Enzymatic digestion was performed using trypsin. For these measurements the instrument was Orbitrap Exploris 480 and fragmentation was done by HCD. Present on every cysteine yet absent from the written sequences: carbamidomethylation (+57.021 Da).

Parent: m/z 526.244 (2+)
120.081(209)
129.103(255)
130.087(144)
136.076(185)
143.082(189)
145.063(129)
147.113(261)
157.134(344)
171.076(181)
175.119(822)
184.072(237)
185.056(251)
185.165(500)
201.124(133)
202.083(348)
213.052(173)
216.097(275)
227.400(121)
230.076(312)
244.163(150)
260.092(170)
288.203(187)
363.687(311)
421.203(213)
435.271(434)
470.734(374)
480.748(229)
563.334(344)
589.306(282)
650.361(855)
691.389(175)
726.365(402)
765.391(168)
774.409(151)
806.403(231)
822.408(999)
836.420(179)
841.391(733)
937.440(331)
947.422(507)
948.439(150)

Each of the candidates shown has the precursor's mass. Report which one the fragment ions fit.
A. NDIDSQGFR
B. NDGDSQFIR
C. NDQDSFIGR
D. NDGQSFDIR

NDGDSQFIR (B). b and y ions matched in the spectrum: 4 for A, 9 for B, 4 for C and 6 for D.

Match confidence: 99%
Explained peaks: 120.081 imm F; 175.119 y_1; 202.083 a_2; 213.052 b_2-NH3; 216.097 SQ internal; 230.076 b_2; 288.203 y_2; 435.271 y_3; 563.334 y_4; 650.361 y_5; 765.391 y_6; 822.408 y_7; 937.440 y_8